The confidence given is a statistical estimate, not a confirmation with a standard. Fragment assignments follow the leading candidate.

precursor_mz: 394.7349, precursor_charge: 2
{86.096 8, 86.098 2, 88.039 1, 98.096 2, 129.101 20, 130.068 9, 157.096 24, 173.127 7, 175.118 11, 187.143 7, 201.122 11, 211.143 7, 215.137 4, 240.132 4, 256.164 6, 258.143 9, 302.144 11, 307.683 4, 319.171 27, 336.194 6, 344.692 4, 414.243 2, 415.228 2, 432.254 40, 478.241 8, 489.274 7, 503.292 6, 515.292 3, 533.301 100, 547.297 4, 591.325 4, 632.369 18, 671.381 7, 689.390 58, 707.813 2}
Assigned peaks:
175.12 y1 +R
319.17 y3 +SG
432.25 y4 +L
533.30 y5 +T
632.37 y6 +V
689.39 y7 +G
157.10 b2 +VG
256.16 b3 +V
302.14 y3-NH3
414.24 y4-H2O
415.23 y4-NH3
515.29 y5-H2O
307.68 y6-H2O 2+
671.38 y7-H2O
336.19 y7-H2O 2+
129.10 a2
173.13 internal-VT-CO
187.14 internal-TL-CO
201.12 internal-VT
215.14 internal-TL
240.13 internal-GVT-H2O
258.14 internal-GVT
86.10 imm(L/I)
Call: VGVTLSGR (confidence 99%)
Molecular formula: C33H61N11O11
Calculated monoisotopic mass: 787.4552 Da
Intensity explained: 87%
Bond coverage: 6 of 7
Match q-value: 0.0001
Observed mass: 787.455 Da
Order not shown by the fragments: S6-G7

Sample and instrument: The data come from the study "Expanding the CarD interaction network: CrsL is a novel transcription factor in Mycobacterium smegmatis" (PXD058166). The origin of the sample is Mycolicibacterium smegmatis. Sample conditions: material: cells; genotype: ApeB-FLAG; treatment: anhydrotetracycline induction; dose: 10 ng/mL anhydrotetracycline; time: stationary phase (24 h); medium: Middlebrook 7H9 with 0.2% glycerol and 0.05% Tween 80; extract: anti-FLAG immunoprecipitation eluate. Digestion protease: trypsin. Fragmentation was carried out by HCD, with Orbitrap Fusion Lumos as the instrument.